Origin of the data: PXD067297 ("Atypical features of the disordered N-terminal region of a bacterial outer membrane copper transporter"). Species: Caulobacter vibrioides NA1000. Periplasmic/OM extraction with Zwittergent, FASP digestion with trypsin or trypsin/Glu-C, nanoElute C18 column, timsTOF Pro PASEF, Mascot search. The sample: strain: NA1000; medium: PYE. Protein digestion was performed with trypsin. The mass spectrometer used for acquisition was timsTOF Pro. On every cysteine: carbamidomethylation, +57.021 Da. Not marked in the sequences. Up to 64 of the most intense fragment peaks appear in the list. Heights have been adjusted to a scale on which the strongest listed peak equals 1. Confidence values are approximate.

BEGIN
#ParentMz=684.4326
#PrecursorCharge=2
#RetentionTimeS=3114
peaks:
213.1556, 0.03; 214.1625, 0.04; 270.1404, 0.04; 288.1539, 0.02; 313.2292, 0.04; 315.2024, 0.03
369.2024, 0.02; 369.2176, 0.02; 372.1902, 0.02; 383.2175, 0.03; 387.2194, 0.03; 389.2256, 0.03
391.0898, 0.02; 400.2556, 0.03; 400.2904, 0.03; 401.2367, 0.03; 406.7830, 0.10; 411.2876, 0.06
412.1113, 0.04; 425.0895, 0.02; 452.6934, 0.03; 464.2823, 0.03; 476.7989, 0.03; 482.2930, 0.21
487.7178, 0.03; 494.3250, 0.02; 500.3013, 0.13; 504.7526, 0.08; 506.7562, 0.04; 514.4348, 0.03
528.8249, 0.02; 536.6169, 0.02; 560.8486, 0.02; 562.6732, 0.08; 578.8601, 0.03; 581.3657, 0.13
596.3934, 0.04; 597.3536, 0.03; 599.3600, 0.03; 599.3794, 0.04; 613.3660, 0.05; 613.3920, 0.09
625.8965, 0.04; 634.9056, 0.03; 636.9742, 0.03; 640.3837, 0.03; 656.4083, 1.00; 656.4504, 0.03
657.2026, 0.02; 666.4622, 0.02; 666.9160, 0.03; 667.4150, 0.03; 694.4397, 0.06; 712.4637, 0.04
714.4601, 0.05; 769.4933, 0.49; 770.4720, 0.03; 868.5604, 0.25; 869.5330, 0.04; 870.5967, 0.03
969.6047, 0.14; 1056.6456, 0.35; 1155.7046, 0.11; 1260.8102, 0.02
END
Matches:
- VLVSTVIPVLTAR (high)
Modified residues: none
Error: -3.0 ppm
Bonds covered: 7 of 12
Organism: Caulobacter vibrioides
Residues whose order the peaks leave open: P8-R13
Fragment ions:
ion	m/z
y6	656.4083
y7	769.4933
y8	868.5604
y9	969.6047
y10	1056.6456
y10^2+	528.8249
y11	1155.7046
y12^2+	634.9056
b2	213.1556
b5	500.3013
b6	599.3794
b7	712.4637
y9-NH3^2+	476.7989
y12-H2O^2+	625.8965
b5-H2O	482.2930
b6-H2O	581.3657
b7-H2O	694.4397
int. VST	288.1539
int. LVST	401.2367